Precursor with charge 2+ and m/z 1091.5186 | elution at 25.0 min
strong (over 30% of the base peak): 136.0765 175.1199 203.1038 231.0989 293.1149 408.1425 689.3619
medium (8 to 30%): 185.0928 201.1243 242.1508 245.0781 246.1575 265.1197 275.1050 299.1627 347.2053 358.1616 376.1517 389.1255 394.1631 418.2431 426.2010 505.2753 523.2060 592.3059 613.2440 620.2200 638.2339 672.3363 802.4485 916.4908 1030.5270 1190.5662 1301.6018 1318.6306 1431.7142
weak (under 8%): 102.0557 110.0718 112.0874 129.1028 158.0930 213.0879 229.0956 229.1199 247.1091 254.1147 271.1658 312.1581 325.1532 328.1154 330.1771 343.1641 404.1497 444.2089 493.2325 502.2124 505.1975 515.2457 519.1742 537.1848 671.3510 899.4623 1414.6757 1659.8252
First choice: TEYEDILQC(+57.02)NNLPSSATAR (high, 99%)
Modifications: carbamidomethylation on C9
Elemental formula: C90H144N26O35S
Precursor neutral mass: 2181.023 Da
Order taken from the database: T1-E2
Fragment annotation: 102.0557: E immonium | 112.0874: R-17 immonium | 136.0765: Y immonium | 158.0930: y1-17 | 175.1199: y1 | 185.0928: PS internal | 201.1243: DI-28 internal | 203.1038: a2 | 213.0879: b2-18 | 229.0956: NN internal | 229.1199: DI internal | 231.0989: b2 | 242.1508: LQ internal | 245.0781: ED internal | 246.1575: y2 | 265.1197: EY-28 internal | 275.1050: EY-18 internal | 293.1149: EY internal | 330.1771: y3-17 | 343.1641: PSSA internal | 347.2053: y3 | 358.1616: EDI internal | 376.1517: b3-18 | 389.1255: C(+57.02)NN internal | 394.1631: b3 | 408.1425: YED internal | 418.2431: y4 | 444.2089: PSSAT internal | 502.2124: C(+57.02)NNL internal | 505.1975: b4-18 | 505.2753: y5 | 515.2457: PSSATA internal | 523.2060: b4 | 537.1848: EYED internal | 592.3059: y6 | 620.2200: b5-18 | 638.2339: b5 | 671.3510: y7-18 | 672.3363: y7-17 | 689.3619: y7 | 802.4485: y8 | 899.4623: y9-17 | 916.4908: y9 | 1030.5270: y10 | 1190.5662: y11 | 1301.6018: y12-17 | 1318.6306: y12 | 1414.6757: y13-17 | 1431.7142: y13 | 1659.8252: y15

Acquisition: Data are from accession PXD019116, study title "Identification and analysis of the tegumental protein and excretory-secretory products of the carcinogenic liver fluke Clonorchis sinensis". The study covers Rattus norvegicus and Clonorchis sinensis. Recorded for this sample: time: adult stage. The proteins had been digested by trypsin. For these measurements the instrument was LTQ Orbitrap Elite.